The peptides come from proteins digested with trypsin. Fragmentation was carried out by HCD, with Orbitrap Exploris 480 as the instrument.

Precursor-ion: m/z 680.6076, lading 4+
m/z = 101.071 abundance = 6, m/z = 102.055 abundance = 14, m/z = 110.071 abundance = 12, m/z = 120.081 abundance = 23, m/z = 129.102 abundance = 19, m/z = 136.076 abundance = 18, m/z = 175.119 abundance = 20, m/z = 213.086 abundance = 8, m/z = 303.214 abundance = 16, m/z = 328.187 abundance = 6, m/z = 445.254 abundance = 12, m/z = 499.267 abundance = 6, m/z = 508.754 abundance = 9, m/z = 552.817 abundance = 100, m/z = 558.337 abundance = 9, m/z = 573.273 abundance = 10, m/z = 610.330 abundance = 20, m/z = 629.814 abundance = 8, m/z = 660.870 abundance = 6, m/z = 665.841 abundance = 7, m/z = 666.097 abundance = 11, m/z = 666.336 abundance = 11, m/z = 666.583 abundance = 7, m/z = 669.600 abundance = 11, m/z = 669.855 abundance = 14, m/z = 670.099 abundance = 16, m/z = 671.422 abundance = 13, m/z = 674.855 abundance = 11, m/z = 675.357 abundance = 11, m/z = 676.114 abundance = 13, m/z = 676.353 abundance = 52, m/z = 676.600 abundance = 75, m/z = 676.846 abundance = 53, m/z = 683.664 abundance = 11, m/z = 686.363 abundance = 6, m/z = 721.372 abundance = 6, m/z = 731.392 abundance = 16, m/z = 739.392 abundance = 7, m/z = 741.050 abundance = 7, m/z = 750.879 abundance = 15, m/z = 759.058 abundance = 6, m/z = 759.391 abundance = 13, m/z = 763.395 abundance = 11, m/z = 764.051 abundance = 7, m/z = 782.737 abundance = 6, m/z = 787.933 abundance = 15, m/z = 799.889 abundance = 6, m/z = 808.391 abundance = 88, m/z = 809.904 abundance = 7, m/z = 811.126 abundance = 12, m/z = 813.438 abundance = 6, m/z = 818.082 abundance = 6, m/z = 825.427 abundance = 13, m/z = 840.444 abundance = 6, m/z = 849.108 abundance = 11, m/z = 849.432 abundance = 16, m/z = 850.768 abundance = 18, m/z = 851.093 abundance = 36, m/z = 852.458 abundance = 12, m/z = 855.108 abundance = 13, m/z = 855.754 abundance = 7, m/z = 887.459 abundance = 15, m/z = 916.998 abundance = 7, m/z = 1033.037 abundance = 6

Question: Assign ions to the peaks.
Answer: 175.119 y1 | 445.254 y4 | 558.337 y5 | 671.422 y6 | 552.817 y9 2+ | 610.330 y10 2+ | 674.855 y11 2+ | 731.392 y12 2+ | 787.933 y13 2+ | 852.458 y14 2+ | 1033.037 y17 2+ | 741.050 y18 3+ | 855.108 y21 3+ | 499.267 b4 | 328.187 b5 2+ | 887.459 b7 | 508.754 b8 2+ | 573.273 b9 2+ | 629.814 b10 2+ | 686.363 b11 2+ | 750.879 b12 2+ | 808.391 b13 2+ | 683.664 b16 3+ | 721.372 b17 3+ | 759.058 b18 3+ | 782.737 b19 3+ | 825.427 b20 3+ | 849.108 b21 3+ | 665.841 y11-H2O 2+ | 666.336 y11-NH3 2+ | 120.081 b2-NH3 2+ | 739.392 b6-NH3 | 799.889 b13-NH3 2+ | 676.114 precursor-H2O 4+ | 676.353 precursor-NH3 4+ | 101.071 imm(Q) | 102.055 imm(E) | 136.076 imm(Y) | 675.357 y11 2+ iso1 | 676.600 precursor-NH3 4+ iso1 | 676.846 precursor-NH3 4+ iso2 | 759.391 b18 3+ iso1

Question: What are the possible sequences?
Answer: RVNERTMEELLEDYNRLIAQAR - 0.99

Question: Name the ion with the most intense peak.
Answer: m/z 552.817 is y9 2+: the last 9 residues (YNRLIAQAR), charge 2+.